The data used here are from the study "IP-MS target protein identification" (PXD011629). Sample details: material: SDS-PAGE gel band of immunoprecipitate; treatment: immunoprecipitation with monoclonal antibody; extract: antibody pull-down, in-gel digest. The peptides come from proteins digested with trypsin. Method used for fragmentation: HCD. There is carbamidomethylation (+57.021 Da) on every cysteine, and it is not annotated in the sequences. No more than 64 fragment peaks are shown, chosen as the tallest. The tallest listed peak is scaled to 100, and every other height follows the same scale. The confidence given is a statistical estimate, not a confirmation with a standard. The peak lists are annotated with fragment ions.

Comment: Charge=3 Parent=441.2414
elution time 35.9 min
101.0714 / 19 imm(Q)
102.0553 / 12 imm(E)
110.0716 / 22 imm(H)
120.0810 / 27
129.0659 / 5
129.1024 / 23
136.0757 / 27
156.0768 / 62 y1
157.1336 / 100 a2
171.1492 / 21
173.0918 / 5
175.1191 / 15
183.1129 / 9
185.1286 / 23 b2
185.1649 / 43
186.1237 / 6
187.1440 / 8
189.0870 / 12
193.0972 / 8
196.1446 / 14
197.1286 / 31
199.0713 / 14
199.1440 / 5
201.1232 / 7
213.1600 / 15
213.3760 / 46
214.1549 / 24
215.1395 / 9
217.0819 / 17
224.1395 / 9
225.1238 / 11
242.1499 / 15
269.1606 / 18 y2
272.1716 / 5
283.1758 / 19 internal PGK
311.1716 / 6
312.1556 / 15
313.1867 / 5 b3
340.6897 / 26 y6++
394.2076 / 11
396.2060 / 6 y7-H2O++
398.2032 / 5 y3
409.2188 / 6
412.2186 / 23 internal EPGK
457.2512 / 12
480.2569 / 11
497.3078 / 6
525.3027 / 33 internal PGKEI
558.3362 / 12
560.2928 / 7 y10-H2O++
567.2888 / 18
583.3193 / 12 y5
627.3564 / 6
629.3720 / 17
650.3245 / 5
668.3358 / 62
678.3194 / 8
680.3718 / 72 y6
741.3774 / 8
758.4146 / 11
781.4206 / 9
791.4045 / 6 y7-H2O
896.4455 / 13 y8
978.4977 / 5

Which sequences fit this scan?
- ALQLSEPGKEIH: 99%

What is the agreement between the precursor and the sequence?
The calculated m/z equals 441.2419; accordingly, the error equals -1.1 ppm.